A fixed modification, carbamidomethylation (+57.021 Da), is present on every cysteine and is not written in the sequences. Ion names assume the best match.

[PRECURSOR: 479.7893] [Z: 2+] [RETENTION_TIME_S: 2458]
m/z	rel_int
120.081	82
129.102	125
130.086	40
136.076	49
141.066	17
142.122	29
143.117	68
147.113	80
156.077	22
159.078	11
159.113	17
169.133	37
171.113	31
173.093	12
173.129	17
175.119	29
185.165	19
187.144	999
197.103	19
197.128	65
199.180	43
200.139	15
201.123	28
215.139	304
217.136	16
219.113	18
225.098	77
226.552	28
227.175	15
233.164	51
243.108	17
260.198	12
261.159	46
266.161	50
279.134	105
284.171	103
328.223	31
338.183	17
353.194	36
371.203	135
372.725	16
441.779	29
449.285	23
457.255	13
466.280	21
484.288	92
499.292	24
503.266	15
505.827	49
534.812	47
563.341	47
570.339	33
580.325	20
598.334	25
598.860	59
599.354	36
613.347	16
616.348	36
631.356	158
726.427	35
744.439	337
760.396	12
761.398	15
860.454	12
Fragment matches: 147.11 y1, 284.17 y2, 371.20 y3, 484.29 y4, 631.36 y5, 744.44 y6, 372.73 y6(2+), 215.14 b2, 328.22 b3, 129.10 y1-H2O, 130.09 y1-NH3, 266.16 y2-H2O, 353.19 y3-H2O, 466.28 y4-H2O, 613.35 y5-H2O, 726.43 y6-H2O, 197.13 b2-H2O, 187.14 a2, 173.13 int. IS-CO, 197.10 int. SH-CO, 199.18 int. IL-CO, 201.12 int. IS, 225.10 int. SH, 227.18 int. IL, 233.16 int. LF-CO, 261.16 int. LF, 338.18 int. ISH, 120.08 imm(F)
Interpretation: TILFISHK (almost certain, 99%)
Modified residues: none
Elemental formula: C46H75N11O11
Calculated mass: 957.5648 Da
Precursor error: -0.7 ppm
Explained intensity: 74%
Cleavages seen: 6 of 7
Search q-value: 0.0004
Source protein: ATPase component of uncharacterized ABC-type transporter (Ferpe_0005, H9U9H5)
Protein positions: 211-218

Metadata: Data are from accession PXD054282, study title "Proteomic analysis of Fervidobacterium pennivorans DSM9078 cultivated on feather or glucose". The analysed material came from Fervidobacterium pennivorans DSM 9078. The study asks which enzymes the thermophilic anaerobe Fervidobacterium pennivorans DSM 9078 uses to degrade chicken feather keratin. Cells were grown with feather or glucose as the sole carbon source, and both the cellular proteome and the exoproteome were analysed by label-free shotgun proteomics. Sample details: strain: DSM 9078; genome: CP003260. Proteolysis: trypsin. Instrument: Orbitrap Exploris 480.